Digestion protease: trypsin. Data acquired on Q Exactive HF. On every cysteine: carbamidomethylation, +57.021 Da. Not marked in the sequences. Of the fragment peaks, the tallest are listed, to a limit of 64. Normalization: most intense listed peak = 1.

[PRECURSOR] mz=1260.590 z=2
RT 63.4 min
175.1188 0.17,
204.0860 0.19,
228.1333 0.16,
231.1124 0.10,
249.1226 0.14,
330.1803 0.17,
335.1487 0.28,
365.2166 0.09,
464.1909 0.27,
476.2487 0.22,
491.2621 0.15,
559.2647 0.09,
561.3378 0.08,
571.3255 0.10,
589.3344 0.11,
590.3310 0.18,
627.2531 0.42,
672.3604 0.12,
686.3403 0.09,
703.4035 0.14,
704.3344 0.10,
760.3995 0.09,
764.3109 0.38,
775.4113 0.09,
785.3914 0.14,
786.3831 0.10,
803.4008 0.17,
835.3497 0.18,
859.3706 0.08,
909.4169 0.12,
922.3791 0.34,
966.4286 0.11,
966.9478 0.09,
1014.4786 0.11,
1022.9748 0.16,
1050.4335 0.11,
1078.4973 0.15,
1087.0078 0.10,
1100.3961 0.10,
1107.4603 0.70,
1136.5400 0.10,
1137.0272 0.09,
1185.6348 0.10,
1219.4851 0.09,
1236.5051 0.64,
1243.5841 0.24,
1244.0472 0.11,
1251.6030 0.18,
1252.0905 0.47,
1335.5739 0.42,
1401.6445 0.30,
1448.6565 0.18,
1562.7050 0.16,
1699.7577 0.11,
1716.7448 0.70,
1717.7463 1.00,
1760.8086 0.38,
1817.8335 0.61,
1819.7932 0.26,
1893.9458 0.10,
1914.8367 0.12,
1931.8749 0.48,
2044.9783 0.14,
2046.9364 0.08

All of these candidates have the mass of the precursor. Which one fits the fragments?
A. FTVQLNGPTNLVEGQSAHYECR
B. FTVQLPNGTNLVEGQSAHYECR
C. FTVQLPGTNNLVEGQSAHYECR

The peptide is FTVQLNGPTNLVEGQSAHYECR (A). Series b and y, matched ions: 27 for A, 24 for B and 24 for C.

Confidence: probable
Peak identities:
ion	m/z
y9	1107.46
y10	1236.51
y16	1817.83
y17	1931.87
precursor-NH3^2	1252.09
y4	627.25
y11	1335.57
y5	764.31
y15	1760.81
y7	922.38
y2	335.15
y3	464.19
b4	476.25
y6	835.35
y12	1448.66
precursor-H2O^2	1251.60
y1	175.12
b3-H2O	330.18
internal VQ	228.13
y13	1562.71
y18^2	1022.97
y19-NH3^2	1078.50
b2	249.12
y17-NH3	1914.84
y16^2	909.42
b5	589.33
y8	1050.43
y18-NH3^2	1014.48
y17^2	966.43
b2-H2O	231.11
b11	1185.63
y20^2	1136.54
b5-H2O	571.33
y19^2	1087.01
b18	1893.95
y10-NH3	1219.49
b7	760.40
b6-NH3	686.34
a5	561.34